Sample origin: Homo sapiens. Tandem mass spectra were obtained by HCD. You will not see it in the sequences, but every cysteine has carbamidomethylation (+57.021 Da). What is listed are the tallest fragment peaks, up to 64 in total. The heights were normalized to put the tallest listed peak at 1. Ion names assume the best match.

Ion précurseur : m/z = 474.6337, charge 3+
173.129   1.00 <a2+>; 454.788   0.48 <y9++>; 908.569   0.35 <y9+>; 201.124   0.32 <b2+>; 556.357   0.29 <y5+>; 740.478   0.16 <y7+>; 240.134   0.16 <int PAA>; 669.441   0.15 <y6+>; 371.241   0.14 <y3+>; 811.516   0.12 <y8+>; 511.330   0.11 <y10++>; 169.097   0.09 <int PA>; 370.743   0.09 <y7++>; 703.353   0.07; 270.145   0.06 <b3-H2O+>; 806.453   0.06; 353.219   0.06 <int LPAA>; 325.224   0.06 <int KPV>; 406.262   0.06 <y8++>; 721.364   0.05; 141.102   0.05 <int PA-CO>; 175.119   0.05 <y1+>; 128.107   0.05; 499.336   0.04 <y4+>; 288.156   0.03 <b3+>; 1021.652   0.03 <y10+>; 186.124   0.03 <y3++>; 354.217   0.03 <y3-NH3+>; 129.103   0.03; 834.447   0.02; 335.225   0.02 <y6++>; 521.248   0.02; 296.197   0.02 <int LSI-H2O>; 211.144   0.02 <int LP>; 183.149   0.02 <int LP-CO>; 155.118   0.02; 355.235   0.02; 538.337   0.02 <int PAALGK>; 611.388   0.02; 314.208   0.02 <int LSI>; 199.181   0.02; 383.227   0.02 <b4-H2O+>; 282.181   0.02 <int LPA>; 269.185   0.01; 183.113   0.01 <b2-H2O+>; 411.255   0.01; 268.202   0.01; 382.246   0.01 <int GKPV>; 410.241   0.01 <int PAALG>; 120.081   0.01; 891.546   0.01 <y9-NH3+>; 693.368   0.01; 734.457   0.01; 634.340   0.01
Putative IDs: {"SLSILPAALGKPVR": "99%"}
Molecular formula: C65H116N18O17
Calculated mass: 1420.8766 Da
Protein: Prostamide/prostaglandin F synthase (PRXL2B, Q8TBF2)
Protein's organism: Homo sapiens
Order not fixed by the main ion series: S1-L2, P12-V13